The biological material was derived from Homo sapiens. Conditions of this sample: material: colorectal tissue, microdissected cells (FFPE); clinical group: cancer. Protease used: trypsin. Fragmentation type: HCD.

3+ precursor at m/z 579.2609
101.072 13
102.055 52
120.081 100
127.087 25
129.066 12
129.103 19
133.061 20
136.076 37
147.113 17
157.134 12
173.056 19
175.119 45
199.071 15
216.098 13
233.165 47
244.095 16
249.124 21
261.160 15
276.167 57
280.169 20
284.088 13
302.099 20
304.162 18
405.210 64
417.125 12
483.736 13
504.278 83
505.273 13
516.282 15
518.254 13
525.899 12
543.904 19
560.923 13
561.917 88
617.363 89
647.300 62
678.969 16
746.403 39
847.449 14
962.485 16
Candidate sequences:
* DGEDQTQDTELVETR (prob. 99%)
Monoisotopic mass: 1734.7544 Da | Mass error: +3.7 ppm | Observed mass: 1734.761 Da | Order taken from the database: D1-G2, Q5-Q7
Peaks accounted for: {"y1": 175.119, "y2": 276.167, "y3": 405.210, "y4": 504.278, "y5": 617.363, "y6": 746.403, "y7": 847.449, "y8": 962.485, "b2": 173.056, "b3": 302.099, "b4": 417.125, "b3-H2O": 284.088, "Imm-Q": 101.072, "Imm-E": 102.055}